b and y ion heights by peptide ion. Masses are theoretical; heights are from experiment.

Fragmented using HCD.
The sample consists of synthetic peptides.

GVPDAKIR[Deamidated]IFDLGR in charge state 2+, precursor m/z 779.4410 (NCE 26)
1. 157.097: 2 b2
2. 175.119: 1 y1
3. 232.140: 2 y2
4. 345.224: 12 y3
5. 440.214: 4 b5
6. 460.251: 3 y4
7. 559.838: 2 y9++
8. 568.309: 1 b6
9. 595.356: 14 y10++
10. 607.320: 5 y5
11. 681.393: 7 b7
12. 692.385: 2 b13++
13. 701.396: 100 y12++
14. 720.404: 9 y6
15. 838.478: 1 b8
16. 877.489: 7 y7
17. 951.562: 2 b9
18. 990.573: 8 y8
19. 1118.668: 3 y9
20. 1213.658: 3 b11
21. 1401.785: 2 y12

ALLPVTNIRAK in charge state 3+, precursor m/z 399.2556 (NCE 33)
1. 147.113: 13 y1
2. 185.128: 32 b2
3. 218.150: 3 y2
4. 244.171: 2 y4++
5. 298.213: 2 b3
6. 351.716: 5 y6++
7. 374.251: 4 y3
8. 401.251: 5 y7++
9. 449.777: 35 y8++
10. 487.335: 6 y4
11. 506.319: 2 y9++
12. 601.378: 16 y5
13. 702.426: 100 y6
14. 801.494: 38 y7
15. 898.547: 10 y8

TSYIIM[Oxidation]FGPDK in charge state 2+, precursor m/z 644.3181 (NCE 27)
1. 147.113: 4 y1
2. 189.087: 28 b2
3. 262.140: 1 y2
4. 352.150: 38 b3
5. 359.193: 13 y3
6. 412.205: 6 y7++
7. 416.214: 20 y4
8. 465.234: 17 b4
9. 468.747: 4 y8++
10. 550.278: 24 y9++
11. 563.282: 22 y5
12. 578.318: 3 b5
13. 593.794: 3 y10++
14. 710.318: 38 y6
15. 725.354: 2 b6
16. 823.402: 100 y7
17. 936.486: 56 y8
18. 1099.549: 41 y9
19. 1186.581: 5 y10

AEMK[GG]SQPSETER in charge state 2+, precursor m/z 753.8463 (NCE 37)
1. 175.119: 17 y1
2. 201.087: 20 b2
3. 304.162: 3 y2
4. 405.209: 11 y3
5. 534.252: 4 y4
6. 574.265: 3 b4
7. 588.286: 2 y9++
8. 621.284: 8 y5
9. 718.337: 96 y6
10. 789.356: 2 b6
11. 846.395: 21 y7
12. 933.427: 100 y8
13. 1175.565: 17 y9
14. 1306.606: 7 y10

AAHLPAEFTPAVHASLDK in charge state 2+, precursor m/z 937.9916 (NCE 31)
1. 147.113: 1 y1
2. 280.140: 100 b3
3. 393.224: 43 b4
4. 462.256: 4 y4
5. 533.293: 4 y5
6. 561.314: 1 b6
7. 670.352: 12 y6
8. 690.357: 2 b7
9. 741.883: 4 y14++
10. 769.420: 3 y7
11. 798.425: 3 y15++
12. 807.425: 2 b16++
13. 866.954: 2 y16++
14. 938.473: 45 b9
15. 1038.558: 5 y10
16. 1185.626: 5 y11
17. 1314.669: 3 y12
18. 1385.706: 2 y13
19. 1482.759: 58 y14
20. 1595.843: 3 y15

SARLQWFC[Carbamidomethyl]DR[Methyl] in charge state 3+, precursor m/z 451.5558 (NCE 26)
1. 159.076: 3 b2
2. 189.135: 14 y1
3. 232.600: 5 y3++
4. 278.664: 5 b5++
5. 304.162: 11 y2
6. 306.134: 9 y4++
7. 315.178: 7 b3
8. 371.703: 9 b6++
9. 399.174: 2 y5++
10. 428.262: 9 b4
11. 464.192: 100 y3
12. 556.320: 56 b5
13. 597.795: 16 y8++
14. 611.261: 67 y4
15. 633.314: 10 y9++
16. 742.399: 34 b6
17. 797.340: 28 y5
18. 889.468: 3 b7

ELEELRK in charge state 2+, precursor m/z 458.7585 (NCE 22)
1. 147.113: 20 y1
2. 243.134: 52 b2
3. 273.174: 8 y4++
4. 303.214: 17 y2
5. 337.695: 35 y5++
6. 372.177: 9 b3
7. 385.706: 2 b6++
8. 394.237: 65 y6++
9. 416.298: 34 y3
10. 501.219: 4 b4
11. 545.341: 44 y4
12. 674.383: 100 y5
13. 770.404: 14 b6
14. 787.467: 3 y6

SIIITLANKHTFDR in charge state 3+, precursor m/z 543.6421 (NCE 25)
1. 175.119: 4 y1
2. 201.123: 37 b2
3. 314.207: 17 b3
4. 427.292: 3 b4
5. 437.214: 2 y3
6. 459.233: 1 y7++
7. 494.752: 6 y8++
8. 538.262: 4 y4
9. 551.294: 10 y9++
10. 601.817: 58 y10++
11. 658.359: 72 y11++
12. 675.321: 2 y5
13. 714.902: 100 y12++
14. 727.904: 1 b13++
15. 917.459: 1 y7
16. 988.496: 2 y8

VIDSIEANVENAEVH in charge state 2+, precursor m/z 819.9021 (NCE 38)
1. 156.077: 100 y1
2. 213.160: 68 b2
3. 255.145: 48 y2
4. 328.187: 36 b3
5. 384.188: 17 y3
6. 415.219: 28 b4
7. 455.225: 18 y4
8. 569.268: 20 y5
9. 698.310: 17 y6
10. 797.379: 8 y7
11. 911.422: 10 y8
12. 982.459: 11 y9
13. 1111.501: 9 y10
14. 1224.585: 2 y11
15. 1311.618: 1 y12
16. 1426.645: 3 y13

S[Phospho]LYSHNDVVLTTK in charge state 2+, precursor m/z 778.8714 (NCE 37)
1. 147.113: 77 y1
2. 248.160: 100 y2
3. 281.090: 8 b2
4. 349.208: 92 y3
5. 444.153: 5 b3
6. 462.292: 52 y4
7. 513.783: 32 y9++
8. 557.299: 23 y10++
9. 561.361: 24 y5
10. 638.830: 12 y11++
11. 660.429: 16 y6
12. 668.244: 2 b5
13. 775.456: 18 y7
14. 889.499: 45 y8
15. 897.314: 12 b7
16. 996.382: 13 b8
17. 1026.558: 25 y9
18. 1095.451: 8 b9
19. 1113.590: 31 y10
20. 1276.653: 7 y11

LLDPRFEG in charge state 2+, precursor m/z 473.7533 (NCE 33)
1. 227.175: 5 b2
2. 342.202: 2 b3
3. 605.304: 100 y5
4. 720.331: 4 y6
5. 833.415: 2 y7

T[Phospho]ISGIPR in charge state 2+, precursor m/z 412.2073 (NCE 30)
1. 175.119: 18 y1
2. 272.172: 100 y2
3. 295.105: 4 b2
4. 321.700: 3 y6++
5. 385.256: 21 y3
6. 442.277: 27 y4
7. 529.309: 99 y5
8. 642.393: 19 y6

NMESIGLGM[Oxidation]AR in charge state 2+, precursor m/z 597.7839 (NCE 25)
1. 175.119: 2 y1
2. 246.091: 45 b2
3. 246.156: 4 y2
4. 367.205: 2 y7++
5. 375.133: 28 b3
6. 393.191: 3 y3
7. 450.213: 33 y4
8. 462.165: 14 b4
9. 475.242: 2 y9++
10. 540.762: 5 y10++
11. 563.297: 15 y5
12. 575.249: 2 b5
13. 620.318: 100 y6
14. 632.271: 3 b6
15. 733.403: 24 y7
16. 745.355: 3 b7
17. 820.435: 57 y8
18. 949.477: 54 y9